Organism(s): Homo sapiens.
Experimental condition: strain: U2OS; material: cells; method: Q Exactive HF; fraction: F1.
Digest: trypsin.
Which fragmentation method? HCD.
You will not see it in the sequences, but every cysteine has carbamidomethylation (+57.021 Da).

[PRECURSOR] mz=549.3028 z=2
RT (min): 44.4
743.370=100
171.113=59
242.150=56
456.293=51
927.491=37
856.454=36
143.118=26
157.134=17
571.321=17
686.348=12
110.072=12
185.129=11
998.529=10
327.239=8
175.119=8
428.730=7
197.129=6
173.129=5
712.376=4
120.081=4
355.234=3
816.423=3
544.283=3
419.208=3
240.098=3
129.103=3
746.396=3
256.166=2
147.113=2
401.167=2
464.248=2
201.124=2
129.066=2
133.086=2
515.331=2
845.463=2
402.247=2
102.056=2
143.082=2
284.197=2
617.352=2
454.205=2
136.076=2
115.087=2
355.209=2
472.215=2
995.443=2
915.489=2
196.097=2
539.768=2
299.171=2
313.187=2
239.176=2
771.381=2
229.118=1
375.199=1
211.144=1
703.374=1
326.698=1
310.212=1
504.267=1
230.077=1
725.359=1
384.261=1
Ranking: {"VAALGN[Deamidated]DPLAR": "99%"}
Modifications: deamidation on N6 | Elemental formula: C47H80N14O16 | Calculated mass: 1096.5877 Da | Matched intensity: 83% | Organism: Homo sapiens | Residues whose order the peaks leave open: P8-A10
Assignments: internal AA-CO at 115.087, internal AA at 143.082, a2 at 143.118, internal AL-CO at 157.134, b2 at 171.113, y1 at 175.119, internal AL at 185.129, internal PL at 211.144, b3 at 242.150, internal AAL at 256.166, internal AALG at 313.187, a4 at 327.239, b4 at 355.234, internal LGN[Deamidated]D at 401.167, y8++ at 428.730, y4 at 456.293, y9++ at 464.248, y5 at 571.321, y6 at 686.348, y7-H2O at 725.359, y7 at 743.370, y8 at 856.454, y9 at 927.491, y10 at 998.529